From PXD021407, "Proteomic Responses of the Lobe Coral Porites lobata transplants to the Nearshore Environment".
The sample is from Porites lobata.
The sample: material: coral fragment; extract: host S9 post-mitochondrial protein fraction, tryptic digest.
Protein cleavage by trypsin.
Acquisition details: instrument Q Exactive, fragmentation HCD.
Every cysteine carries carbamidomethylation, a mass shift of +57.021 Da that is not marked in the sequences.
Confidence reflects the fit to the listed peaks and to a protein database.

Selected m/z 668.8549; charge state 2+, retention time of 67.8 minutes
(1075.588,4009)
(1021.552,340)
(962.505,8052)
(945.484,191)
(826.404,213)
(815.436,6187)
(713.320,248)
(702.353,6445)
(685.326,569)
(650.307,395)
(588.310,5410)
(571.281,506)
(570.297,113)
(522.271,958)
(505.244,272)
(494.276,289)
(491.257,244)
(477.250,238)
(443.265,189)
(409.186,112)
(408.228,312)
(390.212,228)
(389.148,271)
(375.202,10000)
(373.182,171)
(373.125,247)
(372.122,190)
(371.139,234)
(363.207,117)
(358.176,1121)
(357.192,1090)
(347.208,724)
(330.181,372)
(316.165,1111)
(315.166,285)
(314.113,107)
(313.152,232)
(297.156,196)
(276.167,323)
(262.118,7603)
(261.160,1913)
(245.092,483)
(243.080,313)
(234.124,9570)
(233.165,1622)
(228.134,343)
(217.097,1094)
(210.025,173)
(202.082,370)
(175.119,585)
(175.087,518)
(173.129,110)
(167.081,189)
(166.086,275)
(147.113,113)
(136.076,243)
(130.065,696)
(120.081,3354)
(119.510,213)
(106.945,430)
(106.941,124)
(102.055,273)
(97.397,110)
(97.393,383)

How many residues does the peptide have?
A total of 11 residues.

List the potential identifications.
NFLFINPTNTR
Reliability: 99%

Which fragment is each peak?
175.119,y1+
276.167,y2+
390.212,y3+
491.257,y4+
588.310,y5+
702.353,y6+
815.436,y7+
962.505,y8+
1075.588,y9+
262.118,b2+
375.202,b3+
522.271,b4+
373.182,y3-NH3+
570.297,y5-H2O+
571.281,y5-NH3+
685.326,y6-NH3+
945.484,y8-NH3+
245.092,b2-NH3+
357.192,b3-H2O+
358.176,b3-NH3+
505.244,b4-NH3+
234.124,a2+
347.208,a3+
494.276,a4+
228.134,internal-IN
233.165,internal-FL-CO
261.160,internal-FL
313.152,internal-NPT
408.228,internal-FLF
120.081,imm F

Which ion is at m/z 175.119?
The ion observed at m/z 175.119 is y1+. It represents the last residue (R), charge 1+.

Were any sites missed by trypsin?
The peptide contains none.